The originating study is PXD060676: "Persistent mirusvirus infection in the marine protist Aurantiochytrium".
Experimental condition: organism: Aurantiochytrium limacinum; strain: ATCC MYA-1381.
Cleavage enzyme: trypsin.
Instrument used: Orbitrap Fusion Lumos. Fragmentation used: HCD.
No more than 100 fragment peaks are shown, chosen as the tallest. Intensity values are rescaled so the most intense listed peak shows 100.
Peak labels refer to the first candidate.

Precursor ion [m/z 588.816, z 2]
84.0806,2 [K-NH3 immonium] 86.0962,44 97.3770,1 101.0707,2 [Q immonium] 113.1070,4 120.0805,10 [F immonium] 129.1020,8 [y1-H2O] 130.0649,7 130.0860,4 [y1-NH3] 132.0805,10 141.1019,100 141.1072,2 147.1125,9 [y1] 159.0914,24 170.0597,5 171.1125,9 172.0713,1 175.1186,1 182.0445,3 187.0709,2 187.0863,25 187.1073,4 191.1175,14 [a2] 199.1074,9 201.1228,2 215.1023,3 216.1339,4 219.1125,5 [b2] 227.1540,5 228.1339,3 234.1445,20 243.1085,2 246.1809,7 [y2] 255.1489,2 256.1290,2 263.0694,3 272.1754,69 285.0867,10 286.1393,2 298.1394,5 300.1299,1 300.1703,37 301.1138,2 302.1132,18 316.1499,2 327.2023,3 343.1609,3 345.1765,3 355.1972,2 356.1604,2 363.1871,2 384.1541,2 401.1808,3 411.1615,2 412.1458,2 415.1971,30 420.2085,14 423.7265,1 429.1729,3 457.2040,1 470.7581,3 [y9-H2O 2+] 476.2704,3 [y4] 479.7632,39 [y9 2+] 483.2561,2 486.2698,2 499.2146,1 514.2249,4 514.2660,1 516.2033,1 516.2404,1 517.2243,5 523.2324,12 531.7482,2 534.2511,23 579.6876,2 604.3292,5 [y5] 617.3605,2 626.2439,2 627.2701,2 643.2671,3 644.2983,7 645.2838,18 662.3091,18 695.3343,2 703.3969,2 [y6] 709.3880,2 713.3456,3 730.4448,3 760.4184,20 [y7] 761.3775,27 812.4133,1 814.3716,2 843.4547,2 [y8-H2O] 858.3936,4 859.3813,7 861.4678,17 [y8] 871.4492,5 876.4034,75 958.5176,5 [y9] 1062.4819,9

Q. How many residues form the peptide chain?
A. Peptide length = 11 residues.

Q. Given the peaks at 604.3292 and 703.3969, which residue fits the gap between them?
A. The step is 99.0677; valine (V) has residue mass 99.0684 and matches it.

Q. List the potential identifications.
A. FAPTGVQTEVK [0.99]